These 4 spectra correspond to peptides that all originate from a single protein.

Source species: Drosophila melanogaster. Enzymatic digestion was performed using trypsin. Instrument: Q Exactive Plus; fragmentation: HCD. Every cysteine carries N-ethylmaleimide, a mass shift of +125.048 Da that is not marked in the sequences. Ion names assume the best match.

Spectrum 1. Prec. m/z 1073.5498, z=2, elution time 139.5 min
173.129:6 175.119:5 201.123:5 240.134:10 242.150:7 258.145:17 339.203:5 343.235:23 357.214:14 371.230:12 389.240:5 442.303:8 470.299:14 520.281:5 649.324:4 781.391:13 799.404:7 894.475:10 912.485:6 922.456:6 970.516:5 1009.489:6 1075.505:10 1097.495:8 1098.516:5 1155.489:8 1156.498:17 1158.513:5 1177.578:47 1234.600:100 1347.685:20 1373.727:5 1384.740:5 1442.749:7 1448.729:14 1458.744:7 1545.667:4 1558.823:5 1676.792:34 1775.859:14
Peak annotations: 1234.600: y12, 1177.578: y11, 1676.792: y15, 343.235: a4, 1347.685: y13, 258.145: b3, 1775.859: y16, 357.214: SGIV internal, 470.299: b5, 1448.729: y14, 781.391: b7-H2O, 371.230: b4, 894.475: b8-H2O, 240.134: b3-H2O, 442.303: a5, 799.404: b7, 922.456: y8, 912.485: b8, 173.129: a2, 1009.489: y9, 520.281: y4, 339.203: IGPA internal, 389.240: y3, 201.123: b2, 649.324: y5
Peptide candidates: {"LSGIVCTIGPASSSVEMLEK": 0.99}

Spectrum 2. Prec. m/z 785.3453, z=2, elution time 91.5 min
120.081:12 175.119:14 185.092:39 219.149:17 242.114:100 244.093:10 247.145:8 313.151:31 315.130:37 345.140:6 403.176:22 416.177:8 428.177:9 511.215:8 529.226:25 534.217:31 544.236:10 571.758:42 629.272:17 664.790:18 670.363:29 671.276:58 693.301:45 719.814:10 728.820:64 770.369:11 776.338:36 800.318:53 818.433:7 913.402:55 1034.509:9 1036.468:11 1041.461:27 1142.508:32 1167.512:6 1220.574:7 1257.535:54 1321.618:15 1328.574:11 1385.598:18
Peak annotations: 242.114: b3, 728.820: y12++, 671.276: y4, 913.402: y6, 1257.535: y9, 800.318: y5, 693.301: y11++, 571.758: y8++, 185.092: b2, 315.130: AGAD internal, 776.338: parent-H2O++, 1142.508: y8, 534.217: y3, 313.151: b4, 1041.461: y7, 529.226: b6, 403.176: y2, 1385.598: y11, 664.790: y10++, 629.272: y9++, 175.119: y1, 1328.574: y10, 1036.468: b10, 770.369: b8, 719.814: y12-H2O++, 244.093: GAD internal, 428.177: b5, 511.215: b6-H2O, 416.177: ADTQ internal, 1167.512: b11, 345.140: DTQ internal
Peptide candidates: {"(+42.01)-AAGADTQLEHMCR": 0.99}

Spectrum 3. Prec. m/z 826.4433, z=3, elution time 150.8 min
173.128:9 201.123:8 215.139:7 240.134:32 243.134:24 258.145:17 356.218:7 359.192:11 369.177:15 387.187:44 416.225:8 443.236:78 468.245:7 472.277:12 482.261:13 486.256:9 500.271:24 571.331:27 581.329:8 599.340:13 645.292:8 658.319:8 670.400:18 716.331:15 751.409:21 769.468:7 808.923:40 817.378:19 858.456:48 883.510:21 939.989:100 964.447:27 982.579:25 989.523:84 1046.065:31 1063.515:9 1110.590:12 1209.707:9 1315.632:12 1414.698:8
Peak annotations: 939.989: y16++, 989.523: y17++, 443.236: y4, 858.456: y15++, 387.187: b4, 808.923: y14++, 240.134: b3-H2O, 1046.065: y18++, 571.331: y5, 982.579: y9, 243.134: LE internal, 500.271: b5, 751.409: y13++, 883.510: y8, 670.400: y6, 258.145: b3, 369.177: b4-H2O, 482.261: b5-H2O, 599.340: b6, 1110.590: y19++, 472.277: a5, 359.192: a4, 1209.707: y11, 581.329: b6-H2O, 215.139: LE-CO internal, 356.218: LEI internal, 769.468: y7
Peptide candidates: {"GSLEIVYVDYENIVNVVKPGNR": 0.99}
Looks chimeric with: SLGISPFHEFAEVVFTANDSGPR/3 at m/z 826.41, with 201.123: b2, 416.225: y4, 645.292: y6, 716.331: y7, 817.378: y8, 964.447: y9, 1063.515: y10, 1315.632: b12, 1414.698: b13

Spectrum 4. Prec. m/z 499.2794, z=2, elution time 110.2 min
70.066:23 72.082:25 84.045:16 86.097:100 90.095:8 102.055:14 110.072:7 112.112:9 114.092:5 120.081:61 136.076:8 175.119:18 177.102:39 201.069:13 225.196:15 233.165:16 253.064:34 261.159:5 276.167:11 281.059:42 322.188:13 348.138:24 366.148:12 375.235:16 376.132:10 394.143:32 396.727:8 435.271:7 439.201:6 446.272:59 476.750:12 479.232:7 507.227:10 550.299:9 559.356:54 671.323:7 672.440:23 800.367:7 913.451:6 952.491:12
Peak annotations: 86.097: Imm-L/I, 446.272: y4, 559.356: y5, 72.082: Imm-V, 70.066: Imm-P, 672.440: y6, 175.119: y1, 375.235: y3, 201.069: a1, 276.167: y2, 439.201: b3
Peptide candidates: {"CPIIAVTR": 0.99}

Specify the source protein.
Pyruvate kinase (Pyk, O62619).

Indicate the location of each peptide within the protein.
AAGADTQLEHMCR (23-35), LSGIVCTIGPASSSVEMLEK (47-66), GSLEIVYVDYENIVNVVKPGNR (155-176), CPIIAVTR (450-457).

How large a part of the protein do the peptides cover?
Together they cover 63 out of 533 residues (12%).